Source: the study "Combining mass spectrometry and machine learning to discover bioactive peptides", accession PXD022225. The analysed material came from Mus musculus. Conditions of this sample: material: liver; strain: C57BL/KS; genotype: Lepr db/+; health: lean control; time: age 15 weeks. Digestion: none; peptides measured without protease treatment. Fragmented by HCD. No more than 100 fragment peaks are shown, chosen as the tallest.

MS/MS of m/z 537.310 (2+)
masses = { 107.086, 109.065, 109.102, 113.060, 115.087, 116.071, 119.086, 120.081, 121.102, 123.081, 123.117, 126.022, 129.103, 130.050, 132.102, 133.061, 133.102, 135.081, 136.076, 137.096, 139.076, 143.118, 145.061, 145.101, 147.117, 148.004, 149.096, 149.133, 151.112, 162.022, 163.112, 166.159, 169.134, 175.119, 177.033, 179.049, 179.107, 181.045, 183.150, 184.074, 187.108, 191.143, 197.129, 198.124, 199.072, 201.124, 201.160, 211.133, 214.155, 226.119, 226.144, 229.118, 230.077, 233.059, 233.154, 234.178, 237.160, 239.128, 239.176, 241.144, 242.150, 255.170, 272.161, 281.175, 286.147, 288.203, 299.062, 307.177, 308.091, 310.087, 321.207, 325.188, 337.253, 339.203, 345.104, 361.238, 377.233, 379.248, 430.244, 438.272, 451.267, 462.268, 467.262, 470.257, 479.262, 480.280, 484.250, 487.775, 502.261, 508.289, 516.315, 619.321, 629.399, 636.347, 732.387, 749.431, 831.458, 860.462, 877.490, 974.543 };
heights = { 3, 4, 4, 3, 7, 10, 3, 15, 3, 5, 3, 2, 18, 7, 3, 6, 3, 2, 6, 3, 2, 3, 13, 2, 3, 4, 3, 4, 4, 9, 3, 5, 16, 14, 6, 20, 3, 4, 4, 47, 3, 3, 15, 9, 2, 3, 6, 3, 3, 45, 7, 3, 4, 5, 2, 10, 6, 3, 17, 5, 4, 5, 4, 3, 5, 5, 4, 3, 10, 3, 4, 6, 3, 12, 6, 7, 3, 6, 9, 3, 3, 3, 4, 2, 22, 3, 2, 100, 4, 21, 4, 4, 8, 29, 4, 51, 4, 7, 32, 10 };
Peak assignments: {"136.076": "imm. Y", "169.134": "a2+", "175.119": "y1+", "197.129": "b2+", "198.124": "int(PQ-CO)", "214.155": "int(QL-CO)", "226.119": "int(PQ)", "242.150": "int(QL)", "288.203": "y2+", "307.177": "b3-H2O+", "325.188": "b3+", "339.203": "int(PQL)", "438.272": "b4+", "451.267": "y3+", "467.262": "int(PQLQ)", "479.262": "y8-NH3++", "487.775": "y8++", "508.289": "y4+", "619.321": "y5-NH3+", "636.347": "y5+", "749.431": "y6+", "860.462": "y7-NH3+", "877.490": "y7+", "974.543": "y8+"}
Call: VPQLQGYLR - 90%
Theoretical neutral mass: 1072.6029 Da | Share of listed intensity explained: 49% | Backbone bonds with an ion: 8 of 8 | Observed mass: 1072.605 Da | Order not fixed by the main ion series: none